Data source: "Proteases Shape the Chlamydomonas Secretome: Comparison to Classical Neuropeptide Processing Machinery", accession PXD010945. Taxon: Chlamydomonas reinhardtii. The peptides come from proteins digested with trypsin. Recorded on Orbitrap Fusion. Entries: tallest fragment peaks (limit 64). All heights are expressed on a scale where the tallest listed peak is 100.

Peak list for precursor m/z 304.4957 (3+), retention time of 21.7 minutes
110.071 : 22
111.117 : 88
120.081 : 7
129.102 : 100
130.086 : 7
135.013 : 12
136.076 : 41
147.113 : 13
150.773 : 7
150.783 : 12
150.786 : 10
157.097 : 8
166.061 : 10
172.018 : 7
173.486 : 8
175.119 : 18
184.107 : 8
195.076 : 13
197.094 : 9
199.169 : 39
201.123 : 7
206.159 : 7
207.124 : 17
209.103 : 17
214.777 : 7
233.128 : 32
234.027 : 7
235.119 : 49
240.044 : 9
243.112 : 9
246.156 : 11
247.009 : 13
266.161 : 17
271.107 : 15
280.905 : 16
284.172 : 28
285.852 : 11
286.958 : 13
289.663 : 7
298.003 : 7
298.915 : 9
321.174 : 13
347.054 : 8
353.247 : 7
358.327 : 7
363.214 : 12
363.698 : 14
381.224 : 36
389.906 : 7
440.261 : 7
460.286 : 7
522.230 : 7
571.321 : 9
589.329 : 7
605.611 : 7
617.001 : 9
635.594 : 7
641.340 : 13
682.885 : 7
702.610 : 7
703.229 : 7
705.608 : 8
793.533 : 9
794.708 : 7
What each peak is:
m/z 147.113: y1 +K
m/z 284.172: y2 +H
m/z 381.224: y3 +P
m/z 641.340: y5 +PY
m/z 321.174: y5(2+)
m/z 157.097: b2 +GV
m/z 130.086: y1-NH3
m/z 266.161: y2-H2O
m/z 363.214: y3-H2O
m/z 129.102: a2
m/z 110.071: H immonium
m/z 136.076: Y immonium
Suggested sequence: GVNPYPHK
Conf.: high, 99%
Modified residues: none; Chemical formula: C42H62N12O11; Precursor error: -0.9 ppm; Backbone bonds with an ion: 5 of 7; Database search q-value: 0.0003; Observed mass: 910.465 Da; Order not shown by the fragments: G1-V2, P4-Y5